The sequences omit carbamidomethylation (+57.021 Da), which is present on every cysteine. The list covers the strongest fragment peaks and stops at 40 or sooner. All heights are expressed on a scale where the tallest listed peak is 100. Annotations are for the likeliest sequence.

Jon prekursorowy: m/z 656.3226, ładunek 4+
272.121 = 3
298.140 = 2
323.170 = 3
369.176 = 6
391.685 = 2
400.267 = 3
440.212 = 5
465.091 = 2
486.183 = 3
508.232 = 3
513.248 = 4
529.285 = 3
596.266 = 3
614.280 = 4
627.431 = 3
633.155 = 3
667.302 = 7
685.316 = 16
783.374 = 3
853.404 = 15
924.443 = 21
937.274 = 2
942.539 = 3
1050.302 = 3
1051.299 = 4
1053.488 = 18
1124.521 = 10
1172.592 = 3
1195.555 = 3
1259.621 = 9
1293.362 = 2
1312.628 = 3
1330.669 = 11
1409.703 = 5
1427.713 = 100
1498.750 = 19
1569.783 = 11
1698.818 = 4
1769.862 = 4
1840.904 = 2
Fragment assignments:
mz,ion
400.267,y(3) +KPR
627.431,y(5) +VK
942.539,y(8) +GEE
529.285,y(9)++ +D
1172.592,y(10) +D
1259.621,y(11) +S
1330.669,y(12) +A
1427.713,y(13) +P
1498.750,y(14) +A
1569.783,y(15) +A
1698.818,y(16) +E
1769.862,y(17) +A
1840.904,y(18) +A
298.140,b(3) +APE
369.176,b(4) +A
440.212,b(5) +A
614.280,b(7) +SS
685.316,b(8) +A
853.404,b(10) +PA
924.443,b(11) +A
1053.488,b(12) +E
1124.521,b(13) +A
1195.555,b(14) +A
1409.703,y(13)-H2O
596.266,b(7)-H2O
667.302,b(8)-H2O
486.183,int. PASDD
Proposed peptide: APEAASSAPAAEAAPASDDGEEVKKPR (prob. 0.95)
PTMs: none
Formula: C109H176N32O43
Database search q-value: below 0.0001
From protein: DUF4167 domain-containing protein (CCNA_00920, A0A0H3C6N5)
Position in protein: 321-347
Observed mass: 2621.261 Da
Residues whose order the peaks leave open: A1-E3, G20-E22, V23-K24, K25-R27

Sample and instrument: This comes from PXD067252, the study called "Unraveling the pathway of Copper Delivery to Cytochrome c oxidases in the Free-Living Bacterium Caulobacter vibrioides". Organism(s): Caulobacter vibrioides NA1000. Recorded for this sample: strain: NA1000; material: whole cells. Digestion protease: trypsin. Instrument used: timsTOF Pro.